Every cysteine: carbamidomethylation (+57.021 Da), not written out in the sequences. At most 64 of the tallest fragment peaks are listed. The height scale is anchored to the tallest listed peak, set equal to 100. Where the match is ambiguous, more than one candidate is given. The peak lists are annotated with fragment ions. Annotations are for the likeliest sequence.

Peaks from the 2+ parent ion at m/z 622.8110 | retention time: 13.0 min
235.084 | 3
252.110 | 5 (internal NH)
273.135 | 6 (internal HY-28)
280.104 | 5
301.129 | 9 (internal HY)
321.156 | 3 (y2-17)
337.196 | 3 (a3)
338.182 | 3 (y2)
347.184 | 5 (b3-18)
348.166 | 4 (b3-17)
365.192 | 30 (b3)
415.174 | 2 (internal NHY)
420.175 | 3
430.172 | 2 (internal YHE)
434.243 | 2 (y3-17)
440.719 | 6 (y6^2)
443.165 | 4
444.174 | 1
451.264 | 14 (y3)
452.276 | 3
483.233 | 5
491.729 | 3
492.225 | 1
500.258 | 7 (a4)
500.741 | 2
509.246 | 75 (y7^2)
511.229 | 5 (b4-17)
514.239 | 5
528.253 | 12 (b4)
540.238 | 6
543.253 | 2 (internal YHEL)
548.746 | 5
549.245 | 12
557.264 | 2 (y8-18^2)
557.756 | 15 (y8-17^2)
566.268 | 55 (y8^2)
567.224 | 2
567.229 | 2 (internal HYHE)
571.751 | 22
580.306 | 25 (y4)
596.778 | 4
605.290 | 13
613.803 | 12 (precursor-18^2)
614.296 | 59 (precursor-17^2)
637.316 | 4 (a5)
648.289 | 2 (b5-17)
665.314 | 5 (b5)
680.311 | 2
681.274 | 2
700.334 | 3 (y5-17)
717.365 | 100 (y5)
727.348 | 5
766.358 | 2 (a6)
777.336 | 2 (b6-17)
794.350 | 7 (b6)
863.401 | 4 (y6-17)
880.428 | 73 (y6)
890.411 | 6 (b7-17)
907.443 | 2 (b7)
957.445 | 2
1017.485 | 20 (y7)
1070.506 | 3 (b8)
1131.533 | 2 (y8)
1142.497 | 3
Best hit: INHYHELYR [confident, 99%]
Modified residues: none; Precursor error: -1.9 ppm; Measured neutral mass: 1243.607 Da; Order not shown by the fragments: none

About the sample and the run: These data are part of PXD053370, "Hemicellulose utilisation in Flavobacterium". Source species: Flavobacterium sp. F52. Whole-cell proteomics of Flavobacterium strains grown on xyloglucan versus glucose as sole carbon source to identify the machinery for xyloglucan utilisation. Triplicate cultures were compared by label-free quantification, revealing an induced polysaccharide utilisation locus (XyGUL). Experimental condition: strain: DSM2064 (UW101); material: whole cells; medium: minimal A medium with xyloglucan. The sample was digested using trypsin. Acquisition was done on Orbitrap Fusion.